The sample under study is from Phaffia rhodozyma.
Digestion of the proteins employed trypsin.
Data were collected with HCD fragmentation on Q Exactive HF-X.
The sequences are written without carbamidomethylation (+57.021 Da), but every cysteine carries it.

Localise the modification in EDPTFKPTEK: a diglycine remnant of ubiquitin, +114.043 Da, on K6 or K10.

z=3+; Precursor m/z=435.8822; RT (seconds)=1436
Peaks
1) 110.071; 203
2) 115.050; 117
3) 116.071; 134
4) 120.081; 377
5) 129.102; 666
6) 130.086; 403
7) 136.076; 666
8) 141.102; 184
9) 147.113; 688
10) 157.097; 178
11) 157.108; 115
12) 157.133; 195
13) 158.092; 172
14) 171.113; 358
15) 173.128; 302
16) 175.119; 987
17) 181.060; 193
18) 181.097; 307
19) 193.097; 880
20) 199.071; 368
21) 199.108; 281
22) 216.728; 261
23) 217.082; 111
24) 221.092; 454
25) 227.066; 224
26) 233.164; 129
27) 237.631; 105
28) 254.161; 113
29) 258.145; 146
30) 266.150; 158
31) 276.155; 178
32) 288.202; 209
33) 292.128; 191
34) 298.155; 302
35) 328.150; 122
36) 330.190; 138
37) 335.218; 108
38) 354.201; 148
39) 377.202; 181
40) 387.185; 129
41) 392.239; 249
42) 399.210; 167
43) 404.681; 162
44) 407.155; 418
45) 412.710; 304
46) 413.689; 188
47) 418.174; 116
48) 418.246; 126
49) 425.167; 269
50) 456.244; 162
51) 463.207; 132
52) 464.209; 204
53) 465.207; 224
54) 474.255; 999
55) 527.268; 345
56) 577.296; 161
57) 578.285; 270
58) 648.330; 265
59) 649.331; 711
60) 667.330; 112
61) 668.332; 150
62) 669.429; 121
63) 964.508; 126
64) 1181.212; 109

The modified residue is K6: EDPTFK(gg)PTEK. The site that agrees with y1 at 147.113, y3 at 377.202 and y4 at 474.255 is K6 and not K10.

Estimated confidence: 99%
Assignments:
mz,ion
120.081,Imm-F
129.102,y1-H2O
130.086,y1-NH3
147.113,y1
217.082,a2
227.066,b2-H2O
237.631,y4++
258.145,y2-H2O
276.155,y2
328.150,internal-PTE
377.202,y3
425.167,b4-H2O
456.244,y4-H2O
474.255,y4
964.508,y7